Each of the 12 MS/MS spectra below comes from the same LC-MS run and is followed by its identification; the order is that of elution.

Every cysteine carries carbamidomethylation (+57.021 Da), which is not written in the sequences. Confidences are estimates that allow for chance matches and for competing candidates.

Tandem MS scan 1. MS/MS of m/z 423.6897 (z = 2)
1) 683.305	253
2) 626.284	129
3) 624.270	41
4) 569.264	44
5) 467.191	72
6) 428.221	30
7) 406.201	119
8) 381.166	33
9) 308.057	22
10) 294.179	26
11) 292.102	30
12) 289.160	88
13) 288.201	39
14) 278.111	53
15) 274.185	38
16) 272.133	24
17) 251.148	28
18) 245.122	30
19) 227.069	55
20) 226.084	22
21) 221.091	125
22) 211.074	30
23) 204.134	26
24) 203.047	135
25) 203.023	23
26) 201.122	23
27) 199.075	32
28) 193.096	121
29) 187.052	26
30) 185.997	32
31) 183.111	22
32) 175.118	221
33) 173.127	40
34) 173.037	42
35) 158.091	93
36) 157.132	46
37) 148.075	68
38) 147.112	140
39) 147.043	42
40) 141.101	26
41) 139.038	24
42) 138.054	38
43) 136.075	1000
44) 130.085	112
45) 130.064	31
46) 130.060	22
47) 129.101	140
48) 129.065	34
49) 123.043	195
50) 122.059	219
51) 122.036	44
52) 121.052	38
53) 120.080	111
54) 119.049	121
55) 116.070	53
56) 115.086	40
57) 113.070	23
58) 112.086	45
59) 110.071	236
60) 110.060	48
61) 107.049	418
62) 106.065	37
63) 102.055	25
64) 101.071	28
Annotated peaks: 112.086 = imm. R-NH3 | 136.075 = imm. Y | 158.091 = y1-NH3 | 175.118 = y1 | 193.096 = a2 | 221.091 = b2 | 245.122 = y2-NH3 | 278.111 = b3 | 406.201 = y4 | 569.264 = y5 | 626.284 = y6 | 683.305 = y7
Matches:
#1 YGGYGSSR [99%]
Calculated monoisotopic mass: 845.3668 Da | Cleavages seen: 5 of 7 | Protein match: Bm8919 (Bm1_14275, A0A0K0JXH0) | Location: 146-153 | Stretches of unproven order: G5-S7

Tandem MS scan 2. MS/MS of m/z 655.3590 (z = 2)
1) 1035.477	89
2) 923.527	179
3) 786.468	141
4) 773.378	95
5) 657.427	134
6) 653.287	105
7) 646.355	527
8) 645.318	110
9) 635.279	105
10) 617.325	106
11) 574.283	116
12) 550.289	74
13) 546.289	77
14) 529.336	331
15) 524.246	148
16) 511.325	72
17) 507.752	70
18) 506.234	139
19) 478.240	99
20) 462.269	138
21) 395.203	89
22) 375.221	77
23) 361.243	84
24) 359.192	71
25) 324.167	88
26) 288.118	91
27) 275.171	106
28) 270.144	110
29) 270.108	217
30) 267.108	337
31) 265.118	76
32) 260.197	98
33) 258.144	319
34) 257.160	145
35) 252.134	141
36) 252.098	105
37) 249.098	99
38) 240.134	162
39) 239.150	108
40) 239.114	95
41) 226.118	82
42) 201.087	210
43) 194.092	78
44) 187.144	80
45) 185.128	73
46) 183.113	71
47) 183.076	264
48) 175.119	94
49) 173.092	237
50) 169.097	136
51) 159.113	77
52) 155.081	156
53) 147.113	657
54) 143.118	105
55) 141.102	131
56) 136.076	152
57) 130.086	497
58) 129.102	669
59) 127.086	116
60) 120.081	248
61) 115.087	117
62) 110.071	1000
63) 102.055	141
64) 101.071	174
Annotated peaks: 102.055 = a1 | 110.071 = imm. H | 129.102 = y1-H2O | 130.086 = y1-NH3 | 141.102 = PA-CO internal | 147.113 = y1 | 169.097 = PA internal | 173.092 = a2 | 183.076 = b2-H2O | 201.087 = b2 | 239.114 = HE-CO internal | 240.134 = EK-H2O internal | 249.098 = HE-H2O internal | 252.134 = PAT-H2O internal | 258.144 = EK internal | 260.197 = y2 | 267.108 = HE internal | 270.108 = b3-H2O | 270.144 = PAT internal | 288.118 = b3 | 324.167 = SVH internal | 361.243 = y3 | 395.203 = HEK internal | 462.269 = y8^2+ | 506.234 = b5-H2O | 511.325 = y5-H2O | 524.246 = b5 | 529.336 = y5 | 635.279 = b6-H2O | 646.355 = precursor-H2O^2+ | 653.287 = b6 | 657.427 = y6 | 786.468 = y7 | 923.527 = y8
Matches:
#1 EASVHEKPATIK [99%]
Calculated monoisotopic mass: 1308.7038 Da | Cleavages seen: 9 of 11 | Protein match: 40S ribosomal protein S15 (bma-rps-15, A0A0J9Y5J8) | Location: 72-83 | Stretches of unproven order: E1-A2, P8-A9

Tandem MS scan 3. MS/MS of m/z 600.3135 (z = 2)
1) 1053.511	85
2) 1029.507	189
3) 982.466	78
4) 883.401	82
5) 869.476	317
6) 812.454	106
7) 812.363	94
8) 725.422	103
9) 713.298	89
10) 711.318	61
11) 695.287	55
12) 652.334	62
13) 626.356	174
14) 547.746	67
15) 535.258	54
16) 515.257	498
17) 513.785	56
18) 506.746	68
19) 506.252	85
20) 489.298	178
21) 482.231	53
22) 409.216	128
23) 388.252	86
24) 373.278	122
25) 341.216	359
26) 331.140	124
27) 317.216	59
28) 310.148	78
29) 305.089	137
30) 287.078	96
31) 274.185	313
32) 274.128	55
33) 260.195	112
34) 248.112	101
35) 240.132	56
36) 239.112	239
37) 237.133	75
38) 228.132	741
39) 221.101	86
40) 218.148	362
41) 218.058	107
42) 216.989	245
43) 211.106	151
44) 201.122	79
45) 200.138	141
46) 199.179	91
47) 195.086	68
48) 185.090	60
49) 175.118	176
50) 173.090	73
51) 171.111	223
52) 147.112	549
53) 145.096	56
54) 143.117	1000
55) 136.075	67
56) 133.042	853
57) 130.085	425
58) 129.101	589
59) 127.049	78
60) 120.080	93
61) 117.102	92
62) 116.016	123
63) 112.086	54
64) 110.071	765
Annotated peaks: 110.071 = imm. H | 129.101 = y1-H2O | 130.085 = y1-NH3 | 133.042 = imm. C(cam) | 143.117 = a2 | 145.096 = TA-CO internal | 147.112 = y1 | 171.111 = b2 | 173.090 = TA internal | 200.138 = y2-H2O | 201.122 = y2-NH3 | 218.058 = CG internal | 218.148 = y2 | 221.101 = HT-H2O internal | 237.133 = VH internal | 239.112 = HT internal | 287.078 = CGS-H2O internal | 305.089 = CGS internal | 310.148 = HTA internal | 317.216 = y3 | 331.140 = b3 | 388.252 = y4 | 409.216 = VHTA internal | 489.298 = y5 | 506.252 = y10-H2O^2+ | 506.746 = y10-NH3^2+ | 515.257 = y10^2+ | 626.356 = y6 | 711.318 = b7 | 725.422 = y7 | 812.363 = b8 | 812.454 = y8 | 869.476 = y9 | 883.401 = b9 | 982.466 = b10 | 1029.507 = y10 | 1053.511 = b11
Matches:
#1 GLCGSVHTAVAK [99%]
Calculated monoisotopic mass: 1198.6128 Da | Cleavages seen: 10 of 11 | Protein match: ATP synthase subunit gamma (Bm13860, A0A1I9GD19) | Location: 113-124 | Stretches of unproven order: G1-L2

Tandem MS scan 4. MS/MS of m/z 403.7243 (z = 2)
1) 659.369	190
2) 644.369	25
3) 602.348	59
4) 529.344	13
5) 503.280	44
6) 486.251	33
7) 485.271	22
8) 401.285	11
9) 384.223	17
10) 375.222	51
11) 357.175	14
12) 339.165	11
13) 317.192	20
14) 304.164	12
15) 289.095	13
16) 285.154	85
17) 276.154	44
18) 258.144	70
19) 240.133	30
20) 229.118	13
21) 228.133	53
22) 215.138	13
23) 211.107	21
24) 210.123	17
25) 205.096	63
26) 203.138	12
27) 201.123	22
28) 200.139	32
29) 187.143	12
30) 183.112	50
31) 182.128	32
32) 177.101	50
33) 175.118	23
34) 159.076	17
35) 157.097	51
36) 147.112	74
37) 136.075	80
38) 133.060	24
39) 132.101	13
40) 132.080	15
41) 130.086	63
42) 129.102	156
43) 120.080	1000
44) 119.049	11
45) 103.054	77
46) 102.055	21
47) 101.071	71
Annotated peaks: 101.071 = imm. Q | 102.055 = imm. E | 120.080 = imm. F | 129.102 = y1-H2O | 130.086 = y1-NH3 | 147.112 = y1 | 157.097 = GV internal | 177.101 = a2 | 200.139 = VQ-CO internal | 201.123 = VE-CO internal | 205.096 = b2 | 211.107 = VE-H2O internal | 228.133 = VQ internal | 229.118 = VE internal | 258.144 = y2-H2O | 276.154 = y2 | 285.154 = GVQ internal | 304.164 = b3 | 339.165 = QVE-H2O internal | 357.175 = QVE internal | 375.222 = y3 | 384.223 = GVQV internal | 485.271 = y4-H2O | 486.251 = y4-NH3 | 503.280 = y4 | 602.348 = y5 | 659.369 = y6
Matches:
#1 FGVQVEK [99%]
Calculated monoisotopic mass: 805.4334 Da | Cleavages seen: 6 of 6 | Protein match: BMA-EEF-2 (bma-eef-2, A0A0H5S693) | Location: 247-253 | Stretches of unproven order: none

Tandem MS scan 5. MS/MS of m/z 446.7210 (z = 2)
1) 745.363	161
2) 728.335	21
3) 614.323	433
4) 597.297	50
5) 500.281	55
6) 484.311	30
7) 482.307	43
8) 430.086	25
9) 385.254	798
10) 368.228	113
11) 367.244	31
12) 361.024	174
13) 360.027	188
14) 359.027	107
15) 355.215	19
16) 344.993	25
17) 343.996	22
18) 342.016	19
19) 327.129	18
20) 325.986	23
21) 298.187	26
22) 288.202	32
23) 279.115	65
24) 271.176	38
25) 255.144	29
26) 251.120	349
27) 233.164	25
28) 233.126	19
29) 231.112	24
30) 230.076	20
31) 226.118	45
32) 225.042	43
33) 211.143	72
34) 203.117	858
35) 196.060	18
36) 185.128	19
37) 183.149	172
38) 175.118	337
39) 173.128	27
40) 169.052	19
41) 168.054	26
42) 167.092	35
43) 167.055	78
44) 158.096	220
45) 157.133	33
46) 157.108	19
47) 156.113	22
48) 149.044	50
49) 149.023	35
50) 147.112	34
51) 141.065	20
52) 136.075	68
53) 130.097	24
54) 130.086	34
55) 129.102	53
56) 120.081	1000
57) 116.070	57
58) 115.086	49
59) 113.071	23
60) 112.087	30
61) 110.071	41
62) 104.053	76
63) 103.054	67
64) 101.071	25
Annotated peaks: 104.053 = imm. M | 112.087 = imm. R-NH3 | 120.081 = imm. F | 157.108 = y1-H2O | 175.118 = y1 | 183.149 = PI-CO internal | 211.143 = PI internal | 230.076 = ND internal | 251.120 = a2 | 271.176 = y2-NH3 | 279.115 = b2 | 288.202 = y2 | 327.129 = NDP internal | 367.244 = y3-H2O | 368.228 = y3-NH3 | 385.254 = y3 | 500.281 = y4 | 597.297 = y5-NH3 | 614.323 = y5 | 728.335 = y6-NH3 | 745.363 = y6
Matches:
#1 FMNDPIR [99%]
Calculated monoisotopic mass: 891.4273 Da | Cleavages seen: 6 of 6 | Stretches of unproven order: none

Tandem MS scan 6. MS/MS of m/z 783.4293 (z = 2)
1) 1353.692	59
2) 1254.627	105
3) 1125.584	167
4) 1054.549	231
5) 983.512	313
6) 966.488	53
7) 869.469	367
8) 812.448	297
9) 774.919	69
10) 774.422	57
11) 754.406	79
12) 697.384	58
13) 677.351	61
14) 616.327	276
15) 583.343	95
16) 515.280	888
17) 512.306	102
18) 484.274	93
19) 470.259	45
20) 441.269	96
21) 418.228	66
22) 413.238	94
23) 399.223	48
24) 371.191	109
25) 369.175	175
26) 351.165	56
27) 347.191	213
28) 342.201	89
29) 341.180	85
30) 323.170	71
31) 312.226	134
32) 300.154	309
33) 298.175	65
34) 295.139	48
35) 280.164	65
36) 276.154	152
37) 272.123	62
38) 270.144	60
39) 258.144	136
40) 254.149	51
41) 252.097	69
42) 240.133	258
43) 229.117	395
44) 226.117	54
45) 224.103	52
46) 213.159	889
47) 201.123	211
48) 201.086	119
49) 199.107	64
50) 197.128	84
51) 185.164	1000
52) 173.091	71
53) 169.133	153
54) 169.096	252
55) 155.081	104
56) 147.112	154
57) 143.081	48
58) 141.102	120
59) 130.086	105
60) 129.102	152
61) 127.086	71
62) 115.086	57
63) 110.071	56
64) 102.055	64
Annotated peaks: 102.055 = imm. E | 115.086 = AA-CO internal | 127.086 = GP-CO internal | 129.102 = y1-H2O | 130.086 = y1-NH3 | 141.102 = PA-CO internal | 143.081 = AA internal | 147.112 = y1 | 155.081 = GP internal | 169.096 = PA internal | 169.133 = PV-CO internal | 173.091 = EA-CO internal | 185.164 = a2 | 197.128 = PV internal | 199.107 = TP internal | 201.086 = EA internal | 201.123 = VT internal | 213.159 = b2 | 229.117 = VE internal | 240.133 = PAA internal | 254.149 = GPV internal | 258.144 = y2-H2O | 270.144 = TPA internal | 272.123 = EAA internal | 276.154 = y2 | 280.164 = PVT-H2O internal | 298.175 = PVT internal | 300.154 = VEA internal | 312.226 = b3 | 341.180 = TPAA internal | 342.201 = IVE internal | 347.191 = y3 | 369.175 = PAAE internal | 371.191 = VEAA internal | 413.238 = IVEA internal | 418.228 = y4 | 441.269 = b4 | 512.306 = b5 | 515.280 = y5 | 583.343 = b6 | 616.327 = y6 | 677.351 = y14^2+ | 697.384 = b7 | 754.406 = b8 | 774.422 = precursor-H2O^2+ | 774.919 = precursor-NH3^2+ | 812.448 = y8 | 869.469 = y9 | 966.488 = y10-NH3 | 983.512 = y10 | 1054.549 = y11 | 1125.584 = y12 | 1254.627 = y13 | 1353.692 = y14
Matches:
#1 VIVEAANGPVTPAAEK [99%]
Calculated monoisotopic mass: 1564.8461 Da | Cleavages seen: 13 of 15 | Stretches of unproven order: V1-I2, P9-V10

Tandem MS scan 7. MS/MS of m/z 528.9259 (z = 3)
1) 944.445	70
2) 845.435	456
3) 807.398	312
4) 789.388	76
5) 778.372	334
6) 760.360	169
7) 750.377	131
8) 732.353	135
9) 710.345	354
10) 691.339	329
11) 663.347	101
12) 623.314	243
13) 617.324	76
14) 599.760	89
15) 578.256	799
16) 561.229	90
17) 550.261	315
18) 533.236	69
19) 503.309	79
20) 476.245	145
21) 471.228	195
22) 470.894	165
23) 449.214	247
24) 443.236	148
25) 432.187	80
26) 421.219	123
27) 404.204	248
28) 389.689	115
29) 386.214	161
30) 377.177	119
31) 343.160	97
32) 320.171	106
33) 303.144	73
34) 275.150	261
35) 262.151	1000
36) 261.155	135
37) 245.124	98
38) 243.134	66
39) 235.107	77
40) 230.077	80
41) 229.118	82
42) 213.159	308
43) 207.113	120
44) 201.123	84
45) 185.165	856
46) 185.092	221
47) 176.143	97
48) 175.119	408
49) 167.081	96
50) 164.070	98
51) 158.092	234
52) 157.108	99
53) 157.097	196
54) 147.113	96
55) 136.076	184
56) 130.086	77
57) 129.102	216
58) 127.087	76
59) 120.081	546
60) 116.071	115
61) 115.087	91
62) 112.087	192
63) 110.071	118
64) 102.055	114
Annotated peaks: 102.055 = imm. E | 112.087 = imm. R-NH3 | 120.081 = imm. F | 136.076 = imm. Y | 157.097 = SP-CO internal | 157.108 = y1-H2O | 158.092 = y1-NH3 | 167.081 = SP-H2O internal | 175.119 = y1 | 185.092 = SP internal | 201.123 = IS internal | 207.113 = SF-CO internal | 235.107 = SF internal | 243.134 = EI internal | 245.124 = y2-NH3 | 262.151 = y2 | 303.144 = b2-NH3 | 320.171 = b2 | 377.177 = y3 | 389.689 = b6^2+ | 404.204 = y7^2+ | 421.219 = a3 | 432.187 = b3-NH3 | 449.214 = b3 | 476.245 = y4 | 550.261 = a4 | 561.229 = b4-NH3 | 578.256 = b4 | 623.314 = y5 | 663.347 = a5 | 691.339 = b5 | 710.345 = y6 | 750.377 = a6 | 760.360 = b6-H2O | 778.372 = b6 | 789.388 = y7-H2O | 807.398 = y7 | 944.445 = b8-H2O
Matches:
#1 RYEEISPSFVDSR [99%]
Calculated monoisotopic mass: 1583.7580 Da | Cleavages seen: 11 of 12 | Protein match: BMA-SNAP-1, isoform f (Bma-snap-1, A0A1P6BWA9) | Location: 225-237 | Stretches of unproven order: R1-Y2

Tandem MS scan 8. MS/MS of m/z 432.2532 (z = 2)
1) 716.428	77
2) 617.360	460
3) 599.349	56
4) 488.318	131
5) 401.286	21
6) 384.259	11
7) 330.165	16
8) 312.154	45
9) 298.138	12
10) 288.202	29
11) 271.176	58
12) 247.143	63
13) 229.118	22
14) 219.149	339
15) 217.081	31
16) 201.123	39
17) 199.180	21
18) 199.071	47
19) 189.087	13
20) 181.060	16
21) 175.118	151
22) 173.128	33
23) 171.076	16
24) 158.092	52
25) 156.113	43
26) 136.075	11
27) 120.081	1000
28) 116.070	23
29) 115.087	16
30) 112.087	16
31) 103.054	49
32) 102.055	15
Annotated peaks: 102.055 = imm. E | 112.087 = imm. R-NH3 | 120.081 = imm. F | 158.092 = y1-NH3 | 173.128 = SL-CO internal | 175.118 = y1 | 189.087 = ES-CO internal | 199.071 = ES-H2O internal | 201.123 = SL internal | 217.081 = ES internal | 219.149 = a2 | 229.118 = VE internal | 247.143 = b2 | 271.176 = y2-NH3 | 288.202 = y2 | 312.154 = ESL-H2O internal | 330.165 = ESL internal | 384.259 = y3-NH3 | 401.286 = y3 | 488.318 = y4 | 599.349 = y5-H2O | 617.360 = y5 | 716.428 = y6
Matches:
#1 FVESLLR [99%]
Calculated monoisotopic mass: 862.4913 Da | Cleavages seen: 6 of 6 | Protein match: Malate dehydrogenase (bma-mdh-2, A0A0H5SP26) | Location: 300-306 | Stretches of unproven order: none

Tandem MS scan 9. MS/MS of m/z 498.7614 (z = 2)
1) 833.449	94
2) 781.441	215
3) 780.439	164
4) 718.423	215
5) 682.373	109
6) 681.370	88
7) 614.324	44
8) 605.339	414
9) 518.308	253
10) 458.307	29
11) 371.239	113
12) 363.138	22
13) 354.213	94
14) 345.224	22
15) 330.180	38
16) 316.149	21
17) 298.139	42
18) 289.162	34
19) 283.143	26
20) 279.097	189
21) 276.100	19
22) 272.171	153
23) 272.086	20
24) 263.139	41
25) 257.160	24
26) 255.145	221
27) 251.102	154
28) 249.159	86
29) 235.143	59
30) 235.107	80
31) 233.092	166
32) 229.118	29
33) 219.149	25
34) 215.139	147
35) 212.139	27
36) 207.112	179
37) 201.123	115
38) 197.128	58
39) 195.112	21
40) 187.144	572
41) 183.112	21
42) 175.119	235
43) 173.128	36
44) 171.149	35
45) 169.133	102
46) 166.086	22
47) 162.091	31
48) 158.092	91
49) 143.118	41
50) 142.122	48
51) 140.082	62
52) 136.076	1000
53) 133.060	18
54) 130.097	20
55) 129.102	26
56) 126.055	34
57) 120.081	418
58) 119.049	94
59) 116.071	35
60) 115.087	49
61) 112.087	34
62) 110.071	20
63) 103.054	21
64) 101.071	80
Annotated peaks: 112.087 = imm. R-NH3 | 120.081 = imm. F | 136.076 = imm. Y | 158.092 = y1-NH3 | 169.133 = VP-CO internal | 173.128 = IS-CO internal | 175.119 = y1 | 183.112 = IS-H2O internal | 197.128 = VP internal | 201.123 = IS internal | 207.112 = SF-CO internal | 229.118 = DI internal | 235.107 = SF internal | 251.102 = a2 | 255.145 = y2-NH3 | 272.171 = y2 | 279.097 = b2 | 298.139 = DIS-H2O internal | 316.149 = DIS internal | 354.213 = y3-NH3 | 371.239 = y3 | 518.308 = y4 | 605.339 = y5 | 718.423 = y6 | 833.449 = y7
Matches:
#1 YDISFVPR [99%]
Calculated monoisotopic mass: 995.5076 Da | Cleavages seen: 7 of 7 | Protein match: BMA-FLN-2, isoform a (bma-fln-2, A0A0H5S7S3) | Location: 1617-1624 | Stretches of unproven order: none

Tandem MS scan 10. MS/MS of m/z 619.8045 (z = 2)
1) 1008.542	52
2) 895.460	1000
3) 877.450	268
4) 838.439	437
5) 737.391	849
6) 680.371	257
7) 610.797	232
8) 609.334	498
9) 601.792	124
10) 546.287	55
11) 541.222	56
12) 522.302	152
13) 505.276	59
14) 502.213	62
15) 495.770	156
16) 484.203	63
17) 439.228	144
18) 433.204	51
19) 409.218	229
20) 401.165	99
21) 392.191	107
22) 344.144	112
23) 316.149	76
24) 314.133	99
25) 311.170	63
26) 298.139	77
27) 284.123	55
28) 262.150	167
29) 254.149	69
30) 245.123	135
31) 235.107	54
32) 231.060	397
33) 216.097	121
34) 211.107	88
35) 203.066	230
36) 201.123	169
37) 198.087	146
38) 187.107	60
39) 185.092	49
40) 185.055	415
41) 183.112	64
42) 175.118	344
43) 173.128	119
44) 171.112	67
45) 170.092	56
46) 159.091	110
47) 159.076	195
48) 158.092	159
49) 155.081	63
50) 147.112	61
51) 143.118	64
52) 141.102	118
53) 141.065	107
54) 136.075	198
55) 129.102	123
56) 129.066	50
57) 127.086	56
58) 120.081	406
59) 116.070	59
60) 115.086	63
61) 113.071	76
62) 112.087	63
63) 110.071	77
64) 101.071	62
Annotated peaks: 101.071 = GA-CO internal | 112.087 = imm. R-NH3 | 120.081 = imm. F | 129.066 = GA internal | 141.065 = GT-H2O internal | 143.118 = LG-CO internal | 158.092 = y1-NH3 | 159.076 = GT internal | 171.112 = LG internal | 173.128 = SL-CO internal | 175.118 = y1 | 183.112 = SL-H2O internal | 198.087 = GTG-H2O internal | 201.123 = SL internal | 203.066 = a2 | 216.097 = GTG internal | 231.060 = b2 | 235.107 = FS internal | 245.123 = y2-NH3 | 262.150 = y2 | 316.149 = a3 | 344.144 = b3 | 392.191 = y3-NH3 | 401.165 = b4 | 409.218 = y3 | 439.228 = y9-H2O^2+ | 484.203 = b5-H2O | 495.770 = y10-H2O^2+ | 502.213 = b5 | 505.276 = y4-NH3 | 522.302 = y4 | 541.222 = b6-H2O | 609.334 = y5 | 610.797 = precursor-H2O^2+ | 680.371 = y6 | 737.391 = y7 | 838.439 = y8 | 877.450 = y9-H2O | 895.460 = y9 | 1008.542 = y10
Matches:
#1 DDLGTGASLFSR [99%]
Calculated monoisotopic mass: 1237.5939 Da | Cleavages seen: 10 of 11 | Stretches of unproven order: none

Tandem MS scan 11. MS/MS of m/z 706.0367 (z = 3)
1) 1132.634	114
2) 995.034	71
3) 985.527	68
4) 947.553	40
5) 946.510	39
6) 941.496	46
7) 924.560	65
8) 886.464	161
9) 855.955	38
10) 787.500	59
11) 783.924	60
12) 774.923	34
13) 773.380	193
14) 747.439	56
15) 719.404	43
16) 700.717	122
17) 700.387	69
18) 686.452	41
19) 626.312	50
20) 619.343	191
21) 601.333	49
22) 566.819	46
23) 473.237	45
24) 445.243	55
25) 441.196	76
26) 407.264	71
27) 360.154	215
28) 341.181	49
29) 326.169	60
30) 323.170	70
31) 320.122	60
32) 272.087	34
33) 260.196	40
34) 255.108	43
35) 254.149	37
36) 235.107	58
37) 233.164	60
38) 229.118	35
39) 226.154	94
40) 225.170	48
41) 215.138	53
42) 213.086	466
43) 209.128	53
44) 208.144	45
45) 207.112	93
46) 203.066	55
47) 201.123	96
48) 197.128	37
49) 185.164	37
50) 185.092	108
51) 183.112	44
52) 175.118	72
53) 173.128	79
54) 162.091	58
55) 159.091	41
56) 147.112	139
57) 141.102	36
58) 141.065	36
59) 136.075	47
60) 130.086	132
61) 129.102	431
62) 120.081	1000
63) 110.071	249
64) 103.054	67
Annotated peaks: 110.071 = imm. H | 120.081 = imm. F | 175.118 = y1 | 207.112 = a2 | 235.107 = b2 | 686.452 = y6 | 719.404 = y13^2+ | 774.923 = y14-H2O^2+ | 783.924 = y14^2+ | 787.500 = y7 | 924.560 = y8 | 941.496 = y17^2+
Matches:
#1 FSDSLELDDGIHTALLTLR [90%]
Calculated monoisotopic mass: 2115.0848 Da | Cleavages seen: 7 of 18 | Protein match: Proteasome subunit alpha type (bma-pas-2, A0A0J9XPW0) | Location: 180-198 | Stretches of unproven order: F1-S2, D3-L5, L7-I11, A14-L18
Probably co-isolated: KPDIDGFLVGGASLKPDFIK/3 at m/z 706.39, with 147.112 = y1 | 226.154 = b2 | 260.196 = y2 | 341.181 = b3 | 407.264 = y3 | 619.343 = y5 | 626.312 = b6 | 747.439 = y6 | 773.380 = b7 | 886.464 = b8 | 947.553 = y8 | 985.527 = b9 | 1132.634 = y11

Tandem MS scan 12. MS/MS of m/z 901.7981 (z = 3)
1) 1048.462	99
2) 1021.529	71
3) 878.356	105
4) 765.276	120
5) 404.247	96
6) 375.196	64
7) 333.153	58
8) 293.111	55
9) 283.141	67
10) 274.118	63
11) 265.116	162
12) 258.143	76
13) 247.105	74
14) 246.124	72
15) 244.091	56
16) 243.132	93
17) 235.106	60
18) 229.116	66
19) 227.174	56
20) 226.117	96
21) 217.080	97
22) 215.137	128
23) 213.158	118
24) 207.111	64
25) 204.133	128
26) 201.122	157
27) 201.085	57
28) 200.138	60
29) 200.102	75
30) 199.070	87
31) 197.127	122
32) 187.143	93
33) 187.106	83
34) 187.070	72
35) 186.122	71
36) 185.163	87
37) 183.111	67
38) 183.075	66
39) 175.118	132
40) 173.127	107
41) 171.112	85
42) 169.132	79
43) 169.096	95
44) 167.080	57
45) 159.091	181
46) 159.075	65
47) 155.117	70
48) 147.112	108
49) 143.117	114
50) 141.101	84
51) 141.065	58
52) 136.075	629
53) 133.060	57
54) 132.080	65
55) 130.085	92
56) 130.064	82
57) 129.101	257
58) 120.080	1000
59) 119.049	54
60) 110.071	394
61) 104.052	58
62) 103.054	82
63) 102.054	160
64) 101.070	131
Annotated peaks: 102.054 = a1 | 159.075 = a2 | 175.118 = y1 | 187.070 = b2 | 375.196 = y3 | 765.276 = y6 | 878.356 = y7 | 1048.462 = y9
Matches:
#1 EGSSSEIVSIVLEILVAVLCDDEAR [90%]
Calculated monoisotopic mass: 2702.3684 Da | Cleavages seen: 6 of 24 | Protein match: Uso1 / p115 like vesicle tethering protein, head region containing protein (Bma-uso-1, A0A4E9EVL9) | Location: 74-98 | Stretches of unproven order: E1-G2, S3-V16, A17-V18, C20-D22, E23-A24

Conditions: The material is from Brugia malayi. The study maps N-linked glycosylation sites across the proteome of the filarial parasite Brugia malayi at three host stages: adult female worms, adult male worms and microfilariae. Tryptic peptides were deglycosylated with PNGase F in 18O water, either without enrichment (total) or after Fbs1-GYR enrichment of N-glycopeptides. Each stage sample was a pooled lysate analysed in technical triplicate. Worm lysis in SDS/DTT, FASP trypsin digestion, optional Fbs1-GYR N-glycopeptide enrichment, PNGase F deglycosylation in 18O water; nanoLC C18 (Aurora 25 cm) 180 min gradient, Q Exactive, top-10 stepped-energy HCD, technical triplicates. Recorded for this sample: material: microfilariae; time: microfilariae; treatment: PNGase F deglycosylation in 18O water; extract: total tryptic peptides (no enrichment). Digested with trypsin. Fragmentation was carried out by HCD, with Q Exactive as the instrument.